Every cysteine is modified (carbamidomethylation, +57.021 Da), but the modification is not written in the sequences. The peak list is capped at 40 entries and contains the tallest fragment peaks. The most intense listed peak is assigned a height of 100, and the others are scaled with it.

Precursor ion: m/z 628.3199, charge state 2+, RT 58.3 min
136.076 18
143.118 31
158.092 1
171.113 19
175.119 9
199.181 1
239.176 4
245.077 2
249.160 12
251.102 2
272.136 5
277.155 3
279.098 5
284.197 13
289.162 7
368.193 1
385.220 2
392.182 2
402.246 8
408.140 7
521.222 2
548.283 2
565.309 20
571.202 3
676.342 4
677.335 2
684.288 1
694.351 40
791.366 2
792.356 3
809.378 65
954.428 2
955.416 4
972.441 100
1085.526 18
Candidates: {"GLIYDEYINR": 0.99}
PTMs: none
Chemical formula: C57H86N14O18
Calculated mass: 1254.6245 Da
Error: +0.6 ppm
Explained intensity: 98%
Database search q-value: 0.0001
From protein: Transcription termination/antitermination protein NusA (nusA, A0A857DFZ6)
Organism: Dehalobacter restrictus
Measured neutral mass: 1254.625 Da
Annotated peaks: 136.08: imm Y; 143.12: a2; 158.09: y1-NH3; 171.11: b2; 175.12: y1; 245.08: int. DE; 249.16: int. IY-CO; 251.10: int. YD-CO; 272.14: y2-NH3; 277.16: int. IY; 279.10: int. YD; 284.20: b3; 289.16: y2; 385.22: y3-NH3; 392.18: int. IYD; 402.25: y3; 408.14: int. YDE; 521.22: int. IYDE; 548.28: y4-NH3; 565.31: y4; 571.20: int. YDEY; 676.34: y5-H2O; 694.35: y5; 791.37: y6-H2O; 792.36: y6-NH3; 809.38: y6; 954.43: y7-H2O; 955.42: y7-NH3; 972.44: y7; 1085.53: y8

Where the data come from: Species: Dehalobacter restrictus. Protease for the digest: trypsin. Run on Orbitrap Exploris 480, fragmented with HCD.